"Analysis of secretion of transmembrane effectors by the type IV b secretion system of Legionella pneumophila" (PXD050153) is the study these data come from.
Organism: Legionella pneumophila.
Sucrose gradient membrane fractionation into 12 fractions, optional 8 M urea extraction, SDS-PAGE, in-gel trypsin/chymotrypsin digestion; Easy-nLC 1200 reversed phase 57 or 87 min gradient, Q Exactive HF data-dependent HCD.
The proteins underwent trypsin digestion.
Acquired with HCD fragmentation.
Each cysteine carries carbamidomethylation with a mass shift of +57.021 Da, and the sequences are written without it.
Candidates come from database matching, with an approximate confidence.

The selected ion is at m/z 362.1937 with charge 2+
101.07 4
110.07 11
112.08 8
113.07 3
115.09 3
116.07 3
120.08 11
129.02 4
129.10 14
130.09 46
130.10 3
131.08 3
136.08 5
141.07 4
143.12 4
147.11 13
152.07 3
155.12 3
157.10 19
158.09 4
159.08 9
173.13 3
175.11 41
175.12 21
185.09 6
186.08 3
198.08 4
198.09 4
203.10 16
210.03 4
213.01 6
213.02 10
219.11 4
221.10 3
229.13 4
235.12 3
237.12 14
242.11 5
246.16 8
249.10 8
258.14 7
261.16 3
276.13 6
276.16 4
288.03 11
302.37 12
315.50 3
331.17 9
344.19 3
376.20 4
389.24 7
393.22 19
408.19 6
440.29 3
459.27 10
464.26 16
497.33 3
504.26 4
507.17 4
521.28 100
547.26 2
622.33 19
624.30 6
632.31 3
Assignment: TTGAFAR
Confidence: 0.99
PTMs: none; Elemental formula: C31H50N10O10; Calculated mass: 722.3711 Da; Intensity explained: 50%; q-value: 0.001; Neutral mass: 722.373 Da; Order taken from the database: none
What each peak is: y1 = 175.12, y2 = 246.16, y3 = 393.22, y4 = 464.26, y5 = 521.28, y6 = 622.33, b2 = 203.10, y1-NH3 = 158.09, y2-NH3 = 229.13, y3-NH3 = 376.20, y5-NH3 = 504.26, b2-H2O = 185.09, b3-H2O = 242.11, a2 = 175.11, int(TG-CO) = 131.08, int(TG-H2O) = 141.07, int(TG) = 159.08, int(AF) = 219.11, int(GAF) = 276.13, Imm-F = 120.08